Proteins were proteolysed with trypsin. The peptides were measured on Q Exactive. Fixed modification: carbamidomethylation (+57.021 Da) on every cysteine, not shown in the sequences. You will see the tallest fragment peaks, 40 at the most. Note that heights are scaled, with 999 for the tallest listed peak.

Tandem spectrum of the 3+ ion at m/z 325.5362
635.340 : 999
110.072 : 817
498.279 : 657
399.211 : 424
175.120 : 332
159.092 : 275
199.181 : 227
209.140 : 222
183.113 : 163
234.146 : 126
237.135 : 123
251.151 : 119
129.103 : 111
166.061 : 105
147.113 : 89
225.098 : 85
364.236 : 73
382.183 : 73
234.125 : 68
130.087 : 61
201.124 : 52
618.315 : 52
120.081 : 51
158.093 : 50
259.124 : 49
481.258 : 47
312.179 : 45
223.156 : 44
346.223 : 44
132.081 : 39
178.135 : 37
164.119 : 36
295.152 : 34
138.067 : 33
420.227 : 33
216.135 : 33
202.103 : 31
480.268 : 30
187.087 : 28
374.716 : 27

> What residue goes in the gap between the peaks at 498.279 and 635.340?
Between the peaks lies a gap of 137.061, matching histidine (H), for which the residue mass is 137.059.

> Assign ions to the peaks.
175.12 -> y1+, 312.18 -> y2+, 399.21 -> y3+, 498.28 -> y4+, 635.34 -> y5+, 374.72 -> y6++, 158.09 -> y1-NH3+, 295.15 -> y2-NH3+, 382.18 -> y3-NH3+, 480.27 -> y4-H2O+, 481.26 -> y4-NH3+, 618.32 -> y5-NH3+, 199.18 -> a2+, 209.14 -> int. HV-CO, 223.16 -> int. IH-CO, 225.10 -> int. SH, 237.14 -> int. HV, 251.15 -> int. IH, 364.24 -> int. LIH, 110.07 -> immonium H

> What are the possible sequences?
* ILIHVSHR	99%

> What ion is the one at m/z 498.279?
That peak, m/z 498.279, is y4+: the last 4 residues (VSHR), charge 1+.